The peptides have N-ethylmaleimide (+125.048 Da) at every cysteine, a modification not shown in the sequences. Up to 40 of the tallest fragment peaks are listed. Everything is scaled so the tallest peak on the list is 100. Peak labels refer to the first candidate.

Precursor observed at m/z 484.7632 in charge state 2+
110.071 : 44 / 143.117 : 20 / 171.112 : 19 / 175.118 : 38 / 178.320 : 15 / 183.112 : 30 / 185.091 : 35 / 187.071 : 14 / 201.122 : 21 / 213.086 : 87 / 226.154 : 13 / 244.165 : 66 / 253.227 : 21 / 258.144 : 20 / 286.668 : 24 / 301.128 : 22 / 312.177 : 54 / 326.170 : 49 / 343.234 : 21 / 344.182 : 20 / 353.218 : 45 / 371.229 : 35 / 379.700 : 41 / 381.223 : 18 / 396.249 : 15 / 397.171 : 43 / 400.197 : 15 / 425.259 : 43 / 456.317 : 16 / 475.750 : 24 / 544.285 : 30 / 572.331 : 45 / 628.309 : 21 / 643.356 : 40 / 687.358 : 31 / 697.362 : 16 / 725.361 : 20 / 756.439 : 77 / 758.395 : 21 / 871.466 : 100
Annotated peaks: y2 (244.165), y3 (381.223), y4 (544.285), y5 (643.356), y6 (756.439), y7 (871.466), b2 (213.086), b3 (326.170), b6 (725.361), y2-H2O (226.154), a2 (185.091), a6 (697.362), YH internal (301.128), VYH internal (400.197), H immonium (110.071)
Interpretation: PDLVYHPK
Estimated confidence: 0.99
Alternatives: nothing close
PTMs: none
Precursor error: -0.9 ppm
Matched intensity: 48%
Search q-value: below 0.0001
Protein match: Structural maintenance of chromosomes protein 5 (FGENESH: predicted gene_5.146, A0A0K3CDW1)
Peptide ends: one end was not made by the enzyme

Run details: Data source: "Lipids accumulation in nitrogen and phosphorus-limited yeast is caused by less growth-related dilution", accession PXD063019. Species in the dataset: Yarrowia lipolytica and Rhodotorula toruloides. The sample: strain: IFO0880; material: cells; method: label-free data-dependent acquisition, Orbitrap Fusion Lumos. The digest was prepared with trypsin. Ions fragmented via HCD.